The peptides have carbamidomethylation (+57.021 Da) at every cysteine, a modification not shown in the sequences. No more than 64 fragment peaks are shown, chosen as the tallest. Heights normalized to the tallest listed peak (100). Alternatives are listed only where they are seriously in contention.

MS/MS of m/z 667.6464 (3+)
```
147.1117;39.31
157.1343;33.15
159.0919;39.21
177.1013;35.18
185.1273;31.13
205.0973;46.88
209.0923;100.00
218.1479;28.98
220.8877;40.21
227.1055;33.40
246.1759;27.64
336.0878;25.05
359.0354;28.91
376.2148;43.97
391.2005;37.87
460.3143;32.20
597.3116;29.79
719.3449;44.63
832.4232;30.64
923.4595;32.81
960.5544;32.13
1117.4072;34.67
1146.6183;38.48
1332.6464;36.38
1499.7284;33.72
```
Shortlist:
* FGEDGYWGEKLDVEASAK (prob. 0.90)
Modified residues: none
Chemical formula: C90H129N21O31
Calculated mass: 1999.9163 Da
Cleavages seen: 9 of 17
Peak annotations:
y1 147.11
y2 218.15
y4 376.21
y7 719.34
y8 832.42
y9 960.55
y11 1146.62
y12 1332.65
b2 205.10
a2 177.10
imm(W) 159.09

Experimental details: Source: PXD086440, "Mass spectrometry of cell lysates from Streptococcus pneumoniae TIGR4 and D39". Species in the dataset: Streptococcus pneumoniae TIGR4 and Streptococcus pneumoniae D39. Sample details: strain: TIGR4; genotype: wild type; material: cell lysate; extract: size-exclusion fractions 4-5, >10 kDa, SDS-PAGE band. Proteins were subjected to digestion with trypsin. Note that the instrument was Q Exactive HF.